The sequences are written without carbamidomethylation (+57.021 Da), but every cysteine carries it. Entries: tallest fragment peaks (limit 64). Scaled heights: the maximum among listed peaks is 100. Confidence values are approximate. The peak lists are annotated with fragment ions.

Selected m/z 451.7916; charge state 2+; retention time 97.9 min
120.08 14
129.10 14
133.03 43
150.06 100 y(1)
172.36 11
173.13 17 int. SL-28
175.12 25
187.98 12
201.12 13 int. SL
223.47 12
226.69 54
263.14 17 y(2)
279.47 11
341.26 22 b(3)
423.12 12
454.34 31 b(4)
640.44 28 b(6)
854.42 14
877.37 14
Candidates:
1. KLVIVSLM, high
PTMs: none
Calculated monoisotopic mass: 901.5671 Da
Share of listed intensity explained: 49%
Cleavages seen: 4 of 7
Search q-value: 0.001
Measured neutral mass: 901.569 Da
Termini: one end was not made by the enzyme

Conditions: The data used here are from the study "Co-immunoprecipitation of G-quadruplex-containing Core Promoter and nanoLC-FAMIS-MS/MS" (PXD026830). This one is from Homo sapiens. Peptides were produced with trypsin as the protease. Recorded with HCD fragmentation (instrument: Orbitrap Exploris 480).